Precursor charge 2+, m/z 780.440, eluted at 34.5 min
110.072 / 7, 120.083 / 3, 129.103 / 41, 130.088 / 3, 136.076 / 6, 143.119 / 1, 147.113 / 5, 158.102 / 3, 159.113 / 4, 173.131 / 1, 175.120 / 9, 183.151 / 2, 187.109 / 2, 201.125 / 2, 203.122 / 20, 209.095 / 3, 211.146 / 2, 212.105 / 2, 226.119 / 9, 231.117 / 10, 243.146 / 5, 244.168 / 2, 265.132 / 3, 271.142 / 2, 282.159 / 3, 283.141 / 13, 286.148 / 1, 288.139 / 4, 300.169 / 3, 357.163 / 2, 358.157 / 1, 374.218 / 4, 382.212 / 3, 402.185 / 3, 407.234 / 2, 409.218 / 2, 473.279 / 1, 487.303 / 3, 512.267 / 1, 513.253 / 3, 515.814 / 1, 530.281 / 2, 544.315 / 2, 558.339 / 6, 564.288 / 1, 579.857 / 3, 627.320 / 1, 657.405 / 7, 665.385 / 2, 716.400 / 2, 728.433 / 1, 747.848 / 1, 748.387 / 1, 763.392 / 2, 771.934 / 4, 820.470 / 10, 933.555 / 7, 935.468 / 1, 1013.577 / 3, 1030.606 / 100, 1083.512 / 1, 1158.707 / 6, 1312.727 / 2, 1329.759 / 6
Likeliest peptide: MVGNKPLYVALAQR
Confidence: 99%
Other contenders: none
PTMs: none
Molecular formula: C70H118N20O18S
Monoisotopic mass: 1558.8654 Da
Matched intensity: 65%
Cleavages seen: 11 of 13
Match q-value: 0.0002
Residues whose order the peaks leave open: M1-V2, A12-Q13
Peak assignments: 1030.61 = y9, 203.12 = a2, 820.47 = y7, 231.12 = b2, 175.12 = y1, 657.41 = y6, 933.56 = y8, 1329.76 = y12, 136.08 = Imm-Y, 558.34 = y5, 1158.71 = y10, 243.15 = internal NK, 374.22 = y3, 771.93 = precursor-NH3++, 288.14 = b3, 579.86 = y10++, 300.17 = internal GNK, 402.19 = b4, 513.25 = b5-NH3, 487.30 = y4, 1013.58 = y9-NH3, 211.15 = internal PL, 665.39 = y12++, 530.28 = b5, 271.14 = internal VGN, 1312.73 = y12-NH3, 183.15 = internal PL-CO, 544.32 = internal PLYVA, 286.15 = y2-NH3, 515.81 = y9++, 512.27 = b5-H2O, 627.32 = b6, 473.28 = internal PLYV

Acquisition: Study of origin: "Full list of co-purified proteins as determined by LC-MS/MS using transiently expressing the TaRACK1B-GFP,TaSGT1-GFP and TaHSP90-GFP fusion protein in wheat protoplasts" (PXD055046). Species sampled: Triticum aestivum. GFP-tagged wheat proteins TaRACK1B, TaSGT1 and TaHSP90 were transiently expressed in wheat protoplasts and immunoprecipitated to identify their co-purifying interacting proteins by LC-MS/MS. Each run holds the pull-down of one bait protein. The sample: material: protoplasts; genotype: transient expression of TaSGT1-GFP; treatment: bait TaSGT1-GFP; time: 16 h after transfection; extract: immunoprecipitation eluate. Protease for the digest: trypsin. The spectra were recorded with HCD fragmentation.